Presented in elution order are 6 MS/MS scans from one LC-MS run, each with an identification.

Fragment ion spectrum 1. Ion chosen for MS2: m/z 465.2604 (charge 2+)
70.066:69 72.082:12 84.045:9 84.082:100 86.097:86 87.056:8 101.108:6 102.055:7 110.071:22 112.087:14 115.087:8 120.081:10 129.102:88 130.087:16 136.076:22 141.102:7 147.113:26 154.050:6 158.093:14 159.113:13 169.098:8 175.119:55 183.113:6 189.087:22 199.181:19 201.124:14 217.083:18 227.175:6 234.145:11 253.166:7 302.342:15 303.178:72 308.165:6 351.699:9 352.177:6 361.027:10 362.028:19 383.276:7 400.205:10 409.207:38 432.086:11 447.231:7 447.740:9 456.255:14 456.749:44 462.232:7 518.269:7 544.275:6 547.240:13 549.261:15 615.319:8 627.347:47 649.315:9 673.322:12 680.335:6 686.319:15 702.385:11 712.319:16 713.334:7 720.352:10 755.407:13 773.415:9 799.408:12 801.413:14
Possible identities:
1) ILREDAGR, probability 0.95
Explained peaks: y_1 175.12; y_3 303.18; y_6++ 352.18; b_2 227.18; b_3 383.28; b_5 627.35; b_7 755.41; y_1-NH3 158.09; y_6-NH3 686.32; y_7-NH3 799.41; y_7-NH3++ 400.21; a_2 199.18; prec-H2O++ 456.26; prec-NH3++ 456.75; E-H2O immonium 84.05; L/I immonium 86.10; E immonium 102.06; R-NH3 immonium 112.09

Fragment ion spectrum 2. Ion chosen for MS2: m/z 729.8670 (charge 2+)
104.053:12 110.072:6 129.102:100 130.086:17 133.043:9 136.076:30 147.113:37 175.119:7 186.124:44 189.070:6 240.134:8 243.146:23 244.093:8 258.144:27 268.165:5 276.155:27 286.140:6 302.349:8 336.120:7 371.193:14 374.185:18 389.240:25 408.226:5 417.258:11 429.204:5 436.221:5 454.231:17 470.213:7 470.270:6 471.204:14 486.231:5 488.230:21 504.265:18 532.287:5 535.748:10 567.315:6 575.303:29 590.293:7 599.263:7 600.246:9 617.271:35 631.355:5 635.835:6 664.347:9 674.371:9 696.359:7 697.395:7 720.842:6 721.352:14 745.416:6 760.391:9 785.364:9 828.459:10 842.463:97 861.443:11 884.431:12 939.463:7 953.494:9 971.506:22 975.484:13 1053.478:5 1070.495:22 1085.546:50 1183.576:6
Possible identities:
1) MGGKNEPAVADIEK, probability 0.99
Explained peaks: y_1 147.11; y_2 276.16; y_3 389.24; y_4 504.27; y_5 575.30; y_6 674.37; y_7 745.42; y_8 842.46; y_9 971.51; y_10 1085.55; y_12++ 635.84; y_13++ 664.35; b_2 189.07; b_4 374.19; b_5 488.23; b_6 617.27; b_8 785.36; b_9 884.43; b_11 1070.50; b_11++ 535.75; b_12 1183.58; y_1-H2O 129.10; y_1-NH3 130.09; y_2-H2O 258.14; y_9-H2O 953.49; b_5-NH3 471.20; b_6-H2O 599.26; b_6-NH3 600.25; prec-NH3++ 721.35; int(GK) 186.12; int(KN) 243.15; int(NE) 244.09; int(PAV) 268.17; int(VAD) 286.14; int(PAVAD) 454.23; int(PAVADI) 567.32; M immonium 104.05

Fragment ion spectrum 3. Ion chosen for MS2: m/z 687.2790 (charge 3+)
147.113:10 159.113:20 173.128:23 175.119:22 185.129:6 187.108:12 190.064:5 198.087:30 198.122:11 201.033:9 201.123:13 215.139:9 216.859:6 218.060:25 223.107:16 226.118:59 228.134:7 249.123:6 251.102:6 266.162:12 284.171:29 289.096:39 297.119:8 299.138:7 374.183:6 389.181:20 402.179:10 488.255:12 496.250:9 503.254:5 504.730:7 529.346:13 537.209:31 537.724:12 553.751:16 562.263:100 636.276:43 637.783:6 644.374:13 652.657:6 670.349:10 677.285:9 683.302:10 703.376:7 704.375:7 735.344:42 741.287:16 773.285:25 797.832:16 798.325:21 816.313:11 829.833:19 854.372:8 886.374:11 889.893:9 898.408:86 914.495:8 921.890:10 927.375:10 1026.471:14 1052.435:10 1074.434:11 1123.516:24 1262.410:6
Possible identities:
1) GC[+57.0215]ALLGM[+15.9949]EC[+57.0215]HVC[+57.0215]C[+57.0215]PDHK, probability 0.99
Explained peaks: y_1 147.11; y_2 284.17; y_4 496.25; y_6 816.31; y_8 1052.44; y_12++ 773.29; y_13++ 829.83; y_14++ 886.37; y_15++ 921.89; b_2 218.06; b_3 289.10; b_4 402.18; y_2-H2O 266.16; y_12-CH4SO++ 741.29; y_13-CH4SO++ 797.83; y_14-CH4SO++ 854.37; y_15-CH4SO++ 889.89; a_2 190.06; a_4 374.18

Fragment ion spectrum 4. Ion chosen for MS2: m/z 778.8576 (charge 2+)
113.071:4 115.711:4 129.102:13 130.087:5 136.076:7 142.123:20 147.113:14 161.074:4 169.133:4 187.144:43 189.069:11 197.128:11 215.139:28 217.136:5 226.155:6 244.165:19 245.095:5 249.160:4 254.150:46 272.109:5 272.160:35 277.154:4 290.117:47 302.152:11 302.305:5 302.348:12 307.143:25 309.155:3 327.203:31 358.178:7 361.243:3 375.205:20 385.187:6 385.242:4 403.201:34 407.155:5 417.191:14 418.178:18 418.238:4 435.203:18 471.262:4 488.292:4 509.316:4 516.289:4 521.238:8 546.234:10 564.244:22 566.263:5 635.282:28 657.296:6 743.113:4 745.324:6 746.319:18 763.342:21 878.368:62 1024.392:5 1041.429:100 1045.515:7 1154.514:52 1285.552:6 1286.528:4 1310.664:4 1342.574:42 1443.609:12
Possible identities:
1) ITGMLYDQAEQC[+57.0215]K, probability 0.99
Explained peaks: y_1 147.11; y_2 307.14; y_3 435.20; y_4 564.24; y_5 635.28; y_6 763.34; y_7 878.37; y_8 1041.43; y_9 1154.51; y_10 1285.55; y_11 1342.57; b_2 215.14; b_3 272.16; b_4 403.20; b_5 516.29; y_1-H2O 129.10; y_1-NH3 130.09; y_2-NH3 290.12; y_3-H2O 417.19; y_3-NH3 418.18; y_4-H2O 546.23; y_6-H2O 745.32; y_6-NH3 746.32; b_2-H2O 197.13; b_3-H2O 254.15; b_4-H2O 385.19; a_2 187.14; a_3 244.17; a_4 375.21; a_5 488.29; int(GM-CO) 161.07; int(GM) 189.07; int(LY-CO) 249.16; int(LY) 277.15; int(GML) 302.15; int(YDQ) 407.16; Y immonium 136.08

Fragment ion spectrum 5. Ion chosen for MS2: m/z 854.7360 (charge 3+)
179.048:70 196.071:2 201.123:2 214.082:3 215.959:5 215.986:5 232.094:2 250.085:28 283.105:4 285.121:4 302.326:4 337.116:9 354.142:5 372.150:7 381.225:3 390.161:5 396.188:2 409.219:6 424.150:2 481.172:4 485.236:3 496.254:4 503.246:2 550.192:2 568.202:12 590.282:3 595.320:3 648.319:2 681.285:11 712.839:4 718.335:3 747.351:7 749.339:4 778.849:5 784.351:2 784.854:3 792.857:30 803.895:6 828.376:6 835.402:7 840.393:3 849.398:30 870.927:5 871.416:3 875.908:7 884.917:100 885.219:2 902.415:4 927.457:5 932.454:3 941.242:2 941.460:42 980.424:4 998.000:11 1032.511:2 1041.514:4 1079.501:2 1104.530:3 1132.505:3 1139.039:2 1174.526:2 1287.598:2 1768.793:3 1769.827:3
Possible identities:
1) ISAHSVSQVDRDEC[+57.0215]IAILSGSSAC[+57.0215], probability 0.99
Explained peaks: y_1 179.05; y_2 250.09; y_3 337.12; y_4 424.15; y_5 481.17; y_6 568.20; y_7 681.29; b_2 201.12; b_4 409.22; b_5 496.25; b_6 595.32; b_12++ 648.32; b_13++ 712.84; b_14++ 792.86; b_15++ 849.40; b_16++ 884.92; b_17++ 941.46; b_18++ 998.00; b_19++ 1041.51; y_6-H2O 550.19; b_14-NH3++ 784.35; b_15-H2O++ 840.39; b_16-H2O++ 875.91; b_17-H2O++ 932.45; b_19-H2O++ 1032.51; b_21-H2O++ 1104.53; a_4 381.23; int(SGS-H2O) 214.08; int(SGS) 232.09; b_14-NH3++ isotope 784.85

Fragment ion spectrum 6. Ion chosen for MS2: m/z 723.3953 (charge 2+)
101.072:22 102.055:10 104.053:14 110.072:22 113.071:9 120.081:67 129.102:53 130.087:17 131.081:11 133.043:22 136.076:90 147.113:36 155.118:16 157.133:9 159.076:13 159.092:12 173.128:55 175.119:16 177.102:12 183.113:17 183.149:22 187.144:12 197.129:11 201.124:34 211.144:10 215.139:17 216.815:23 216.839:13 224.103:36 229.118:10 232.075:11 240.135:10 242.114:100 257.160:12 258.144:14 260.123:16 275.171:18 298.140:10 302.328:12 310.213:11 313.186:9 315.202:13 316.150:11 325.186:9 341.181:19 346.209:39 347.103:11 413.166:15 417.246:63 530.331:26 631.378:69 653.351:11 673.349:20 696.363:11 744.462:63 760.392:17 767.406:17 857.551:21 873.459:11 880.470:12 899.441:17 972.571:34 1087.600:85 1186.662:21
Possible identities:
1) ASTVDDLLTIAAQK, probability 0.99
Explained peaks: y_1 147.11; y_2 275.17; y_3 346.21; y_4 417.25; y_5 530.33; y_6 631.38; y_7 744.46; y_8 857.55; y_9 972.57; y_10 1087.60; y_11 1186.66; b_2 159.08; b_3 260.12; y_1-H2O 129.10; y_1-NH3 130.09; y_2-H2O 257.16; y_2-NH3 258.14; b_3-H2O 242.11; b_4-H2O 341.18; a_2 131.08; int(TV-CO) 173.13; int(TV-H2O) 183.11; int(LT-CO) 187.14; int(LT-H2O) 197.13; int(TV) 201.12; int(LT) 215.14; int(DL) 229.12; int(TVD-H2O) 298.14; int(TVD) 316.15; Q immonium 101.07

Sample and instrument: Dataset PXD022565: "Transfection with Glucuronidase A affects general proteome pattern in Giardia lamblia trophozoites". Organism(s): Giardia duodenalis assemblage B. The study tests how stable transfection with a plasmid expressing a foreign gene (E. coli glucuronidase A, GusA, with a puromycin resistance marker) changes the whole proteome of Giardia lamblia WBC6 trophozoites. Untransfected and GusA-transfected trophozoites were compared by label-free shotgun proteomics with three biological replicates each and three repeat injections. The protease here was trypsin. Recorded with HCD fragmentation (instrument: Q Exactive HF).